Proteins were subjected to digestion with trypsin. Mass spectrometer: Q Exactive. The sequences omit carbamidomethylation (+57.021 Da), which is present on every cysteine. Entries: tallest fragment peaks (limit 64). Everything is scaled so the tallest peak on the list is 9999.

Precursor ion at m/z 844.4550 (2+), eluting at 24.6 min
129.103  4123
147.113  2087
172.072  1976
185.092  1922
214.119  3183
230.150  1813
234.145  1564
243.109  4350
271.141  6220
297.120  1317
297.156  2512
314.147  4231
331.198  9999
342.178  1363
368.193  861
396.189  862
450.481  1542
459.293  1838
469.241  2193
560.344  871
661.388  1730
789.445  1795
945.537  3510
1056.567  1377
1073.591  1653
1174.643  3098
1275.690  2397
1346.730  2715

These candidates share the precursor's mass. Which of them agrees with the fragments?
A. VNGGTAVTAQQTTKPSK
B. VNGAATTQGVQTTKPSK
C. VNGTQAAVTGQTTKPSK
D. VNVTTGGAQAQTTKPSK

Answer: B
Count of matched b and y ions: 9 for A, 15 for B, 9 for C and 8 for D.

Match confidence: 0.99
Peak assignments: 129.103 -> y1-H2O, 147.113 -> y1, 172.072 -> int(NG), 185.092 -> int(PS), 214.119 -> b2, 230.150 -> int(TK), 234.145 -> y2, 243.109 -> int(NGA), 271.141 -> b3, 314.147 -> int(NGAA), 331.198 -> y3, 342.178 -> b4, 396.189 -> b5-NH3, 459.293 -> y4, 560.344 -> y5, 661.388 -> y6, 789.445 -> y7, 945.537 -> y9, 1056.567 -> y10-NH3, 1073.591 -> y10, 1174.643 -> y11, 1275.690 -> y12, 1346.730 -> y13